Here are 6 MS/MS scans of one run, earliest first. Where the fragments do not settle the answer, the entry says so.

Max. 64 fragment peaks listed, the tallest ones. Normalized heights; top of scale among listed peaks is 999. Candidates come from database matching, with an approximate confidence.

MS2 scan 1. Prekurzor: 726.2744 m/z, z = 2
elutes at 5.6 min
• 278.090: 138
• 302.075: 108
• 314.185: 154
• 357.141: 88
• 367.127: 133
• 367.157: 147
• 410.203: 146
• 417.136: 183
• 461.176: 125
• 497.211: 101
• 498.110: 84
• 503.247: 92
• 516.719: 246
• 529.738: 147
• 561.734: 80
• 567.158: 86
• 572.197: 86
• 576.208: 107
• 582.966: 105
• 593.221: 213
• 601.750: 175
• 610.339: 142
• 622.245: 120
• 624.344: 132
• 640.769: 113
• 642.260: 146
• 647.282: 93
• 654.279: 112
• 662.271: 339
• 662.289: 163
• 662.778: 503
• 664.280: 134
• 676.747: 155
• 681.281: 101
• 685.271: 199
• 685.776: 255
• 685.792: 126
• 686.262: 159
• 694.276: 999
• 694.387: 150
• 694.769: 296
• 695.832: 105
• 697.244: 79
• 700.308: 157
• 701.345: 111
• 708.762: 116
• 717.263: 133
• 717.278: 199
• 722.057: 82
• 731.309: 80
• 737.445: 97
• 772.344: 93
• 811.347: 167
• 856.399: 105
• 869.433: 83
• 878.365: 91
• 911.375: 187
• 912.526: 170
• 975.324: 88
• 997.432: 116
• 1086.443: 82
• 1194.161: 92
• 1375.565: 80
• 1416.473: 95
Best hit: no reliable match

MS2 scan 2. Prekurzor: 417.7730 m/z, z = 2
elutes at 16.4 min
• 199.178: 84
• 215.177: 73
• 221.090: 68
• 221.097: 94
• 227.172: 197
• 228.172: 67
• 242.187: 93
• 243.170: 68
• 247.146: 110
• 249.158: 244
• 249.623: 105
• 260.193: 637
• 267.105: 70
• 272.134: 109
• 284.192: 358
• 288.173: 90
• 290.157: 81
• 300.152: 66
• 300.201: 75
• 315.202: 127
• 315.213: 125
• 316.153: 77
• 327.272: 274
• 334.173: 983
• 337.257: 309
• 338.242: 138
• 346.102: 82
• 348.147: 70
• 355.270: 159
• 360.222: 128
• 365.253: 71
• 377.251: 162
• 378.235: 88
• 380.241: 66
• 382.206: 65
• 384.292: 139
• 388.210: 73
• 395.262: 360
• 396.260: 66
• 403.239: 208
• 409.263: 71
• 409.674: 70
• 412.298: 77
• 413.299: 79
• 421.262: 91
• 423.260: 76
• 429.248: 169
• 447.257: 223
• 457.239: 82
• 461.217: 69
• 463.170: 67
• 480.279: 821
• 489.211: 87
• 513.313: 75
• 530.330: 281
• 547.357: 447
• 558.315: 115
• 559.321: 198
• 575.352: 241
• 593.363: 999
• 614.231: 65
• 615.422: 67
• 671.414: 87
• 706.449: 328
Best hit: KILGYIK
How sure: about even
Other candidates: KLLGYLK, less likely
Marked peaks, taking the likeliest candidate: y2 260.19, y3 423.26, y4 480.28, y5 593.36, y6 706.45, b2 242.19, b3 355.27, b4 412.30, b5 575.35, y2-NH3 243.17, b3-H2O 337.26, b3-NH3 338.24, b4-NH3 395.26, b6-NH3 671.41, a3 327.27, a5 547.36, precursor-NH3^2 409.26, internal GY 221.09, internal LGY 334.17, internal ILGY 447.26

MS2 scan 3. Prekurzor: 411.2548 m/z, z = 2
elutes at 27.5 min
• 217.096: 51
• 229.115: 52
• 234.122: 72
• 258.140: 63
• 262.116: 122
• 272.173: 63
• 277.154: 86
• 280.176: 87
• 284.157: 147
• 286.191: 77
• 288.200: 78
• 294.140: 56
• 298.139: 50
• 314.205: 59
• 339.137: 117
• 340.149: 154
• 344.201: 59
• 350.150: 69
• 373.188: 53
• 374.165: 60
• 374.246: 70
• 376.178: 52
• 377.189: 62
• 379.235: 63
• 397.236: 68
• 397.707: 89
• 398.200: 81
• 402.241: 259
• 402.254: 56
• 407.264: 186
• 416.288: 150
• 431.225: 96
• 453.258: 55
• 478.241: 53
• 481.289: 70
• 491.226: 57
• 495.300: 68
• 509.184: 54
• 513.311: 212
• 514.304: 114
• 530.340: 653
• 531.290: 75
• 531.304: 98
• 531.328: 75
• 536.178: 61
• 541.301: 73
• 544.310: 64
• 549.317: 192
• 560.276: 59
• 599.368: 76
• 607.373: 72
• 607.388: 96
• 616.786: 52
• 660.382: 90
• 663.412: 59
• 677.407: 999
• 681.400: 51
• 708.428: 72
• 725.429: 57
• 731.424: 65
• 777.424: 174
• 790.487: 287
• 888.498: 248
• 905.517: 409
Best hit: LTSILFK
How sure: about even
Marked peaks: y3 407.26, y5 607.39, y6 708.43, y2-NH3 277.15, b3-H2O 284.16, precursor-H2O^2 402.25

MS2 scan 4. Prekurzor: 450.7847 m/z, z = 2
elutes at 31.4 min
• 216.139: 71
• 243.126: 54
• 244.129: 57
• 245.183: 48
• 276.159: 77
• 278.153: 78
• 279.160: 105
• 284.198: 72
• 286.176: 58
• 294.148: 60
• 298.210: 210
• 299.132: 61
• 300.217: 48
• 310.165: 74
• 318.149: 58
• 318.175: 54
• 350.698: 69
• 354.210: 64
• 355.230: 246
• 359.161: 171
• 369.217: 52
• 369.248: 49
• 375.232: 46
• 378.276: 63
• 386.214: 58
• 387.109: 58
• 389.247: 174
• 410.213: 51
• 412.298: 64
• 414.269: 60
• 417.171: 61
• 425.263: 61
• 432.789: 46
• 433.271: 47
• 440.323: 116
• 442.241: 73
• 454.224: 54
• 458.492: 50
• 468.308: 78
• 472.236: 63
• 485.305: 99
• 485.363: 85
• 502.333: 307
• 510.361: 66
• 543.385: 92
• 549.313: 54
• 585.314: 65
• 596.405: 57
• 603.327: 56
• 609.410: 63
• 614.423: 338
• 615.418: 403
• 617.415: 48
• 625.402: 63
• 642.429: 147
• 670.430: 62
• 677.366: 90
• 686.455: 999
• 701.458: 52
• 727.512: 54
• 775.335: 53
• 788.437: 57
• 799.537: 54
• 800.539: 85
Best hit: no peptide assigned

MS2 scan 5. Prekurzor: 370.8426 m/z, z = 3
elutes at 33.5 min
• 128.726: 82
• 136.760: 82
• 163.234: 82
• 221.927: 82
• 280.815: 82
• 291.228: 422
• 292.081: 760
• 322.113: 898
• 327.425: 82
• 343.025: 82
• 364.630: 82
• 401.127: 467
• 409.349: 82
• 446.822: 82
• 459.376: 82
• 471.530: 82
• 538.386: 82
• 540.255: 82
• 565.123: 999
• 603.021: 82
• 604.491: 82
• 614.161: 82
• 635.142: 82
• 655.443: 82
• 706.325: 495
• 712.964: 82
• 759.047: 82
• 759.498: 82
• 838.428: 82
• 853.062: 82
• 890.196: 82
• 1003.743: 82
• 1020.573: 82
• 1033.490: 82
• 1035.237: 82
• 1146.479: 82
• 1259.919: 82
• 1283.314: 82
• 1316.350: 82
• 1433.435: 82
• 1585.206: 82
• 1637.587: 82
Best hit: no peptide assigned

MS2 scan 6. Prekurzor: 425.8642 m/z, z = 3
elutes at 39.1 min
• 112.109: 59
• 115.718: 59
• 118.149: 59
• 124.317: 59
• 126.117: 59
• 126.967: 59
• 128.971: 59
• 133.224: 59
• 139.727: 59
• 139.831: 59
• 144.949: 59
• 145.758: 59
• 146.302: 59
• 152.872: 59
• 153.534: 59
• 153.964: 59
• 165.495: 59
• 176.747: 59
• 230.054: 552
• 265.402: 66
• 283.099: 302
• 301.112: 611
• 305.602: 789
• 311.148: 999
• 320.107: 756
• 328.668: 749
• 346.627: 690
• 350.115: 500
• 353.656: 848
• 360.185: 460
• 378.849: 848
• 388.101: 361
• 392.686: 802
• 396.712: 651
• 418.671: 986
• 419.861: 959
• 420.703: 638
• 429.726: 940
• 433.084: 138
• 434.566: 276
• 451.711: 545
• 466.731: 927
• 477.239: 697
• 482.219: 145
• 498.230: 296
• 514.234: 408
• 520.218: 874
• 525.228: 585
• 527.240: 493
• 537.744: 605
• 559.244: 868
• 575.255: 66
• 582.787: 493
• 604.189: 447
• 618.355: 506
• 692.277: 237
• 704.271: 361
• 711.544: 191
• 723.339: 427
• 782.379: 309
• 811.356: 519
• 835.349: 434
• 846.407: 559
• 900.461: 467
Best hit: none found

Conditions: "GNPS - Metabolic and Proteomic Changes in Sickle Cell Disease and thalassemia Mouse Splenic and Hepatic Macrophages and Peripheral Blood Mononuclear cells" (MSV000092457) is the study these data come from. The specimen is from Mus musculus. The study asks how macrophage metabolism and proteome are reprogrammed in two mouse models of beta-globin disorders: Berkeley sickle cell mice (Berk-ss) and beta-thalassemia mice (Hbbth3/+). Both are compared with background C57BL6/J mice. Spleen macrophages, liver macrophages and peripheral blood mononuclear cells were profiled by metabolomics and proteomics. Recorded for this sample: material: spleen macrophages; health: beta-thalassemia; genotype: Hbbth3/+ (heterozygous beta1/beta2 globin deletion). Digestion: trypsin. Run on timsTOF Pro 2.